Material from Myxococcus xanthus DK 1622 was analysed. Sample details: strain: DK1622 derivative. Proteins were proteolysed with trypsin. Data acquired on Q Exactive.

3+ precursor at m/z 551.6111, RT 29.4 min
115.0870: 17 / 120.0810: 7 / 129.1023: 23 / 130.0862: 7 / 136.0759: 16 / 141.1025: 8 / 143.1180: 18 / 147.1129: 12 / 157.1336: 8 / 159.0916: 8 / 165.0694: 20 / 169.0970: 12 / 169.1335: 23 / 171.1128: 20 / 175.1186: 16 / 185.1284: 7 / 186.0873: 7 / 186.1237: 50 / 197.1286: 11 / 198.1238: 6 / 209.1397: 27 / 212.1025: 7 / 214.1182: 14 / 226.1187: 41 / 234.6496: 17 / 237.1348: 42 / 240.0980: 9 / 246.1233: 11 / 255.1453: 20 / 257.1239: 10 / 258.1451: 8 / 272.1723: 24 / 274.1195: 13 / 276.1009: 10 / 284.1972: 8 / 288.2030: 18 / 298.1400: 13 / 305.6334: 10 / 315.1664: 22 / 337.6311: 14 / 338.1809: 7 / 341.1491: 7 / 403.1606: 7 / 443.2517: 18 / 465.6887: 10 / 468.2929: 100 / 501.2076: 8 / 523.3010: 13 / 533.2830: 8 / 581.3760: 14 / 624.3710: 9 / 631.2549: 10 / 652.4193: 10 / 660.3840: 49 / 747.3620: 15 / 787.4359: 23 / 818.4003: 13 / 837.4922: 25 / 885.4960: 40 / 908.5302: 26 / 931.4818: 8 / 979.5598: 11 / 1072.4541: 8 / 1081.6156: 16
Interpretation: M[Oxidation]QSSSHAAGGAALPVPR - 99%
Mods: oxidation on M1
Theoretical neutral mass: 1651.8100 Da
Bond coverage: 11 of 16
Organism: Myxococcus xanthus
Residues whose order the peaks leave open: M1-Q2, S3-H6
Fragment ions:
mz,ion
175.1186,y1
186.0873,int. AGG
186.1237,y3²⁺
212.1025,b2-CH4SO
234.6496,y4²⁺
255.1453,y2-NH3
257.1239,int. AAGG
272.1723,y2
276.1009,b2
337.6311,b6²⁺
465.6887,b10²⁺
468.2929,y4
501.2076,b11²⁺
581.3760,y5
652.4193,y6
837.4922,y9
908.5302,y10
979.5598,y11
1072.4541,b12